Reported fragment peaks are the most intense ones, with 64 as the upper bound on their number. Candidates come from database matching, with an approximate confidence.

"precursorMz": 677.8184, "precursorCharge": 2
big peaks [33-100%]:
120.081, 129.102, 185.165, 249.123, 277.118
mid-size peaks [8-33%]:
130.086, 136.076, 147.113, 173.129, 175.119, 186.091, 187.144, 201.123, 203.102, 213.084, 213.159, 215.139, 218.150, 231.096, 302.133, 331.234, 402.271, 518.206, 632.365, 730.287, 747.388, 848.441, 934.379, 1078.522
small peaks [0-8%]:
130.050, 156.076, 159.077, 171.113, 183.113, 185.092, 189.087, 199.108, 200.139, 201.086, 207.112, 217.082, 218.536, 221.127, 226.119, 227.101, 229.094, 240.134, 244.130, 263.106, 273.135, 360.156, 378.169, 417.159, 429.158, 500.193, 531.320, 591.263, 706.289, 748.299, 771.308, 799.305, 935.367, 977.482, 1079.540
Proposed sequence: FETETDTEAIAK
Conf.: very likely
PTMs: none; Formula: C58H91N13O24; Theoretical neutral mass: 1353.6300 Da; Mass error: -5.7 ppm; Share of listed intensity explained: 59%; Bond coverage: 10 of 11; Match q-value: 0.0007; Residues whose order the peaks leave open: F1-E2
Ion assignments: {"imm(F)": 120.08, "y1-H2O": 129.10, "y1-NH3": 130.09, "y1": 147.11, "internal TD-CO": 189.09, "y2-H2O": 200.14, "internal EA": 201.09, "y2-NH3": 201.12, "internal ET-CO": 203.10, "internal TD": 217.08, "y2": 218.15, "internal ET": 231.10, "a2": 249.12, "b2": 277.12, "internal TEA": 302.13, "y3": 331.23, "b3-H2O": 360.16, "b3": 378.17, "y4": 402.27, "internal DTEA": 417.16, "y5": 531.32, "y6": 632.37, "y7": 747.39, "y8": 848.44, "b8-H2O": 935.37, "y9": 977.48, "y10": 1078.52}

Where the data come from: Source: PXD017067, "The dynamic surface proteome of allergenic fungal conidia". The sample: organism: Alternaria alternata; material: resting conidia. Proteins were subjected to digestion with trypsin. The mass spectrometer was Q Exactive.